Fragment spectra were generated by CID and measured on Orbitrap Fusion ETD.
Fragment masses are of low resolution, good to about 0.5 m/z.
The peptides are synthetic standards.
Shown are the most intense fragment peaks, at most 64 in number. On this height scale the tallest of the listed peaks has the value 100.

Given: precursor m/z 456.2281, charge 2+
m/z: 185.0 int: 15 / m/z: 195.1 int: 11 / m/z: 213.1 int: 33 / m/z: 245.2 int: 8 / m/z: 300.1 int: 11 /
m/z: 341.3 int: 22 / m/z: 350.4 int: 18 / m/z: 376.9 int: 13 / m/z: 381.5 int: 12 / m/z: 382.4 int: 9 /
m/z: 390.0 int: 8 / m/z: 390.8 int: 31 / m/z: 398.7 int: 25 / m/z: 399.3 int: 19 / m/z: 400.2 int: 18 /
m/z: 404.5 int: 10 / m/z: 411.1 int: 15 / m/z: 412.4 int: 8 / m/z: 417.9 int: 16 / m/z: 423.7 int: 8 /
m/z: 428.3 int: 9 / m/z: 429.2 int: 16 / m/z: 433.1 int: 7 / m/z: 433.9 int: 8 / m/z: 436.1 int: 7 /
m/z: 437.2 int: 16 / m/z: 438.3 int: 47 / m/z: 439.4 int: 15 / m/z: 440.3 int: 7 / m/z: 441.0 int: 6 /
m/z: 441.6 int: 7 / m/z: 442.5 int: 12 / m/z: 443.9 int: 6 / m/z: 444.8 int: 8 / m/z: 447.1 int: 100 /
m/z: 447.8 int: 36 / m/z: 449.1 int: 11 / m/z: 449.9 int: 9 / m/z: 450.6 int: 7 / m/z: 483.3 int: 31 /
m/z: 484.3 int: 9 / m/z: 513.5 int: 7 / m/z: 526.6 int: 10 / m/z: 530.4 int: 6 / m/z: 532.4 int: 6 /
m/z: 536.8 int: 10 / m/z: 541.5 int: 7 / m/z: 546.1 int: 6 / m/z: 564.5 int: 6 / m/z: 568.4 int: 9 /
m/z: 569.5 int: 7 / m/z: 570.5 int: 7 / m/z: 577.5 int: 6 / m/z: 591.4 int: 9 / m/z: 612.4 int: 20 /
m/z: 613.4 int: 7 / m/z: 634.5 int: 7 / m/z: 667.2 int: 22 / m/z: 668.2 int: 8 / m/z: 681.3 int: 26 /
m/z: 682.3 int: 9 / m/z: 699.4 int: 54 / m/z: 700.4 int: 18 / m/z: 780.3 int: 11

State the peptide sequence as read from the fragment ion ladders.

The 2+ precursor ion, m/z 456.2281, has neutral mass 910.442 Da.

Here is the y series, read from the C-terminus and starting from water plus a proton (19.018):
y2 245.2: +226.2 = a mass that would fit E + P, or L/I + L/I
y4 483.3: +238.1 = a mass that would fit H + T
y5 612.4: +129.1 = E
y6 699.4: +87.0 = S
Subtracting the last y ion from MH+: 212.0 = a mass that would fit D + P, or L/I + V

b series from the N-terminal end, starting value H+ (1.007):
b2 213.1: +212.1 = a mass that would fit D + P, or L/I + V
b3 300.1: +87.0 = S
b4 429.2: +129.1 = E
b5 530.4: +101.2 = T
b6 667.2: +136.8 = H
b7 780.3: +113.1 = L/I
MH+ less water exceeds the last b ion by 113.1, corresponding to L/I

From these steps alone: (212.1 Da)SETHLL. L is written for L/I.

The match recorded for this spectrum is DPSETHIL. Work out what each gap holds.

212.1: DP, 212.080 by calculation
Whole peptide: calculated 910.440 Da, measured 910.442.

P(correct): 0.99
Labelled peaks:
- 245.2: y2+
- 483.3: y4+
- 612.4: y5+
- 699.4: y6+
- 350.4: y6++
- 398.7: y7++
- 213.1: b2+
- 300.1: b3+
- 429.2: b4+
- 530.4: b5+
- 667.2: b6+
- 780.3: b7+
- 390.8: b7++
- 681.3: y6-H2O+
- 195.1: b2-H2O+
- 411.1: b4-H2O+
- 185.0: a2+
- 447.1: prec-H2O++
- 484.3: y4+ isotope
- 613.4: y5+ isotope
- 668.2: b6+ isotope
- 682.3: y6-H2O+ isotope
- 700.4: y6+ isotope